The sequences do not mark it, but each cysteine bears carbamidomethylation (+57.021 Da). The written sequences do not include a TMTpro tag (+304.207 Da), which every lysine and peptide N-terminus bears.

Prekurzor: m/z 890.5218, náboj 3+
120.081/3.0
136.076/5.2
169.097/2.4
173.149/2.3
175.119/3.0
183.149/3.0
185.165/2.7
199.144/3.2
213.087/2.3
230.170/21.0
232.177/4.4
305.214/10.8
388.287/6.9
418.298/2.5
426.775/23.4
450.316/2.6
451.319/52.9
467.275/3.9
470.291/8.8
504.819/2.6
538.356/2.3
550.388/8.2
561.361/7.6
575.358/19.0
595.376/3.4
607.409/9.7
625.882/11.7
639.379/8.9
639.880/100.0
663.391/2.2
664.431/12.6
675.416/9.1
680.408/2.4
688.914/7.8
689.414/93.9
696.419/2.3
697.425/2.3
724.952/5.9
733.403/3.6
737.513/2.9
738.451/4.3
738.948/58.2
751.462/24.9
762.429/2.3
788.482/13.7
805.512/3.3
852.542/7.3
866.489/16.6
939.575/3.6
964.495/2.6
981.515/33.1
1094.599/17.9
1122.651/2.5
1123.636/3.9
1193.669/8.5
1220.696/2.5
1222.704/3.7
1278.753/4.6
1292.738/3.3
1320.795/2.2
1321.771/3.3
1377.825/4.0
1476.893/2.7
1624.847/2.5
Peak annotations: 639.880 (b6 2+), 689.414 (b7 2+), 738.948 (b8 2+), 451.319 (y1), 981.515 (y7), 751.462 (y5), 426.775 (b2 2+), 575.358 (b5 2+), 1094.599 (y8), 866.489 (y6), 788.482 (b9 2+), 664.431 (y4), 305.214 (tag ion), 607.409 (y3), 470.291 (b3 2+), 1193.669 (y9), 550.388 (y2), 852.542 (b2), 1278.753 (b6), 1377.825 (b7), 939.575 (b3), 1292.738 (y10), 199.144 (int VV), 737.513 (b1), 1476.893 (b8), 964.495 (y7-NH3), 680.408 (b7-H2O 2+)
ID: KDSPLEVVVLN(deam)DSGGVK
Probability: 0.99
Modified residues: deamidation on N11
Elemental formula: C100[13C]21H204N22[15N]6O37
Mass error: -1.2 ppm
Neutral mass: 2668.544 Da
Stretches of unproven order: P4-L5

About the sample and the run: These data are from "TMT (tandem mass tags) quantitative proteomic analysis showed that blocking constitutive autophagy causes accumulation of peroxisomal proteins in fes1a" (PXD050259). Species sampled: Arabidopsis thaliana. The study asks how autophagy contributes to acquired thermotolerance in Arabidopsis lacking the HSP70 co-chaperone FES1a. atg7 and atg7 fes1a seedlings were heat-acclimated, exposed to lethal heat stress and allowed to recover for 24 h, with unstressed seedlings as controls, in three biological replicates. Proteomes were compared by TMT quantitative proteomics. Sample details: material: seedlings; medium: MS solid medium. Cleavage enzyme: trypsin. Precursors were fragmented using HCD; instrument: Q Exactive HF.